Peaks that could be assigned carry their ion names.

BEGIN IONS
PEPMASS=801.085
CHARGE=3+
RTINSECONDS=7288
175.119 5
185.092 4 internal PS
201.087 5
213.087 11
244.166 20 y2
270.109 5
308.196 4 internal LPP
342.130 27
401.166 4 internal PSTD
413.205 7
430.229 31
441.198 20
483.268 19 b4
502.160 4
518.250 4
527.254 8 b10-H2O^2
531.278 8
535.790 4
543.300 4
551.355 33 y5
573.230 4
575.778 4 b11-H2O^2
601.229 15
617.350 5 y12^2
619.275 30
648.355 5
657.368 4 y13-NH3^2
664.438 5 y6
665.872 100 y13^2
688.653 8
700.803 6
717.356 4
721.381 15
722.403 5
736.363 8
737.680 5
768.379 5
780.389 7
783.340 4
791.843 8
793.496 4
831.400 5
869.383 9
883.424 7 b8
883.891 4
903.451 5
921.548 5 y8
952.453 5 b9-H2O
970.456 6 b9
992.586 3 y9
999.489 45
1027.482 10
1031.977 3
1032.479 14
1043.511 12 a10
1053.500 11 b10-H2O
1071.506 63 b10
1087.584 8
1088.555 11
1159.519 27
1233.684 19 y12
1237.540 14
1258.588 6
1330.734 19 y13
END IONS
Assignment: RTPQPSTDSTPPGSAQELPPLPK
Posterior probability: 99%
Modified residues: none | Formula: C104H169N29O36 | Monoisotopic mass: 2400.2285 Da | Explained intensity: 46% | Bonds covered: 10 of 22 | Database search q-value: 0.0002 | Neutral mass: 2400.233 Da

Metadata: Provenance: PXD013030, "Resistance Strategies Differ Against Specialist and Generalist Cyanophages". Experimental condition: organism: Synechococcus; treatment: cyanophage infection. Cleaved with trypsin. Spectra were acquired by HCD fragmentation; the instrument was Q Exactive.